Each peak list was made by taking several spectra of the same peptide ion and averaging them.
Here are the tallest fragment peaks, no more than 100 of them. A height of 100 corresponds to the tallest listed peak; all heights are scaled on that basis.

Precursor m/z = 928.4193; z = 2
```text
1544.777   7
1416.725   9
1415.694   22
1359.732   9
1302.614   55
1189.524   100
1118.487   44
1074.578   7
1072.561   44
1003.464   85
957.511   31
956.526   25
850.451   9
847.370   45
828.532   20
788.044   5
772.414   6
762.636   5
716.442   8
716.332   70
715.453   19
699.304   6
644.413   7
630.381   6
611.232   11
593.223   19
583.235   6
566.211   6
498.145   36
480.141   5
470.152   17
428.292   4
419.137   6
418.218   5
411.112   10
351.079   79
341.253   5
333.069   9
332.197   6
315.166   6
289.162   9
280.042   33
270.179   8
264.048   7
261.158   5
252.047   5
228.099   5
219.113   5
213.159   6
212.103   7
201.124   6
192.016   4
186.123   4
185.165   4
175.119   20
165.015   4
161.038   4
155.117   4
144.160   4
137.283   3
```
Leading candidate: SC[Dioxidation]AFLIADGVMPSNENR [0.99]
Modifications: dioxidation on C2 | Molecular formula: C76H122N22O28S2 | Calculated mass: 1854.8240 Da | Taxon: Escherichia coli | Stretches of unproven order: S1-F4, G9-V10, P12-E15
Identified fragments: 175.119 -> y1 | 289.162 -> y2 | 716.332 -> y6 | 847.370 -> y7 | 1003.464 -> y9 | 1118.487 -> y10 | 1189.524 -> y11 | 1302.614 -> y12 | 1415.694 -> y13 | 699.304 -> y6-NH3 | 219.113 -> int(AF) | 261.158 -> int(FL) | 332.197 -> int(AFL)

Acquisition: The material is from Escherichia coli. The technique used to fragment the peptides was HCD.